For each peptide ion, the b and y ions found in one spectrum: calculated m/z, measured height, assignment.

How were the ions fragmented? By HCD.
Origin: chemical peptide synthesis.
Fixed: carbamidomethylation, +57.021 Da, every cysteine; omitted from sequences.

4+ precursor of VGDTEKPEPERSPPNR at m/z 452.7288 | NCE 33
[
157.097 [5] = b2
175.119 [5] = y1
272.124 [1] = b3
363.704 [4] = y6(2+)
393.535 [1] = y10(3+)
436.234 [6] = y11(3+)
476.752 [25] = y8(2+)
483.267 [3] = y4
507.251 [2] = b14(3+)
512.930 [12] = y13(3+)
541.273 [3] = y9(2+)
545.265 [2] = b15(3+)
551.273 [13] = y14(3+)
570.280 [61] = y15(3+)
589.799 [100] = y10(2+)
653.847 [21] = y11(2+)
718.368 [10] = y12(2+)
768.892 [4] = y13(2+)
817.394 [1] = b15(2+)
]

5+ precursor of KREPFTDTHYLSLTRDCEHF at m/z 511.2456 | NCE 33
[
166.086 [100] = y1
207.627 [13] = b3(2+)
256.153 [5] = b4(2+)
285.203 [5] = b2
303.145 [60] = y2
329.687 [13] = b5(2+)
371.521 [15] = b9(3+)
380.211 [5] = b6(2+)
414.246 [15] = b3
425.875 [11] = b10(3+)
432.188 [7] = y3
437.725 [51] = b7(2+)
463.570 [4] = b11(3+)
482.701 [4] = y7(2+)
488.248 [16] = b8(2+)
492.581 [4] = b12(3+)
526.577 [22] = y12(3+)
530.275 [4] = b13(3+)
539.243 [16] = y8(2+)
556.778 [89] = b9(2+)
560.260 [44] = y13(3+)
582.759 [85] = y9(2+)
592.218 [35] = y4
598.602 [16] = y14(3+)
632.284 [45] = y15(3+)
638.309 [27] = b10(2+)
639.301 [76] = y10(2+)
654.334 [2] = b16(3+)
658.367 [4] = b5
681.307 [7] = y16(3+)
694.852 [2] = b11(2+)
707.245 [4] = y5
707.678 [4] = b17(3+)
713.658 [4] = y17(3+)
720.832 [49] = y11(2+)
750.692 [7] = b18(3+)
789.362 [5] = y12(2+)
874.442 [5] = b7
897.399 [2] = y14(2+)
947.923 [2] = y15(2+)
975.489 [11] = b8
1164.510 [4] = y9
]

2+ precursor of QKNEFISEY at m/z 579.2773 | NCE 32
[
182.081 [100] = y1
257.161 [4] = b2
311.124 [5] = y2
371.204 [4] = b3
398.156 [8] = y3
647.315 [8] = b5
658.308 [3] = y5
760.399 [7] = b6
847.431 [4] = b7
976.473 [4] = b8
]